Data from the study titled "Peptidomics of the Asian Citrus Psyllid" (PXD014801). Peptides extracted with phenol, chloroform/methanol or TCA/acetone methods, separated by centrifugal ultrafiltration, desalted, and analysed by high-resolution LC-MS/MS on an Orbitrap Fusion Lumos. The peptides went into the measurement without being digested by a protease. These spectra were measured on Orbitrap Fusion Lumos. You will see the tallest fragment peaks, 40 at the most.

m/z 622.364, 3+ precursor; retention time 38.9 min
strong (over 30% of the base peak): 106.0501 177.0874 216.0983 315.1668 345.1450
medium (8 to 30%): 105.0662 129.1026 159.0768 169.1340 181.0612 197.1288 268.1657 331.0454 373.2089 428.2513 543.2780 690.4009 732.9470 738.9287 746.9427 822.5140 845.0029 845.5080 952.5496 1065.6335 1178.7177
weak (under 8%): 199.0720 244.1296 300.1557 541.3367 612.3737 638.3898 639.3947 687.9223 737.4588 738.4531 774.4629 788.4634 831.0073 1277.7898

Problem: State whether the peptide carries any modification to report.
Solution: No modifications to list.

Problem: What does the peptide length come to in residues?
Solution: 18 residues.

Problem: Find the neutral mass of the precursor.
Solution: First m/z − 1.00728, then × 3: 1864.070 Da.

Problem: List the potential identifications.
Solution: SQVLDKPLAKLGEIPVAS
Certainty: 99%

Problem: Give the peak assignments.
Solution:
mz,ion
106.0501,y1
159.0768,y2-18
169.1340,internal PV-28
177.0874,y2
197.1288,internal PV
199.0720,b2-17
216.0983,b2
244.1296,internal DK
268.1657,internal PVA
300.1557,internal LGE
315.1668,b3
373.2089,y4
428.2513,b4
543.2780,b5
690.4009,b13^2
746.9427,b14^2
845.0029,b16^2
845.5080,b16^2 M+1
952.5496,b9

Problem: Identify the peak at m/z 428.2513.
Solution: m/z 428.2513 corresponds to b4, i.e. the first 4 residues (SQVL), charge 1+.

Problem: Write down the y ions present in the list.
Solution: y1, y2 and y4.

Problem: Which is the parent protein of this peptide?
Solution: 40S ribosomal protein S3 (Q0PWV7), residues 203 to 220; number of other genes with the same peptide: 1.